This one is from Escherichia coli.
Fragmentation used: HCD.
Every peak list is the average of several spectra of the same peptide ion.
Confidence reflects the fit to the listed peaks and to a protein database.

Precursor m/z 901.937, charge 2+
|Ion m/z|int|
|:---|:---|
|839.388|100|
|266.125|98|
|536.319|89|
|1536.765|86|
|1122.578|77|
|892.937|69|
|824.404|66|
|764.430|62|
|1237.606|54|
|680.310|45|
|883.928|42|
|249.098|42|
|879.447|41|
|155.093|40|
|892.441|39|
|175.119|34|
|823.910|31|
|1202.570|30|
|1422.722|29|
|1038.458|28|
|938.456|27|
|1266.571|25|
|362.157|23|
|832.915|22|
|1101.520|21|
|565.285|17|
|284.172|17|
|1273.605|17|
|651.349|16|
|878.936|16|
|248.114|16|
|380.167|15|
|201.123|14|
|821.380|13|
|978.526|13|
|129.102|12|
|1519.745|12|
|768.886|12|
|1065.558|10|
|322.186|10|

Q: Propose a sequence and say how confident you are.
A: HQNK[+58.0055]DGSVDIDTLFR (0.98)

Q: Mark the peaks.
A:
- y1, 175.119
- b2-H2O, 248.114
- b2-NH3, 249.098
- b2, 266.125
- y2, 322.186
- b3-H2O, 362.157
- b3, 380.167
- y4, 536.319
- y5, 651.349
- y6, 764.430
- y14-H2O++, 824.404
- precursor-H2O++, 892.937
- y8, 978.526
- y9, 1065.558
- y10, 1122.578
- y11, 1237.606
- y13-H2O, 1519.745

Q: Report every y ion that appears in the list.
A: y1, y2, y4, y5, y6, y8, y9, y10 and y11.

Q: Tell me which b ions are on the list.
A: b2 and b3.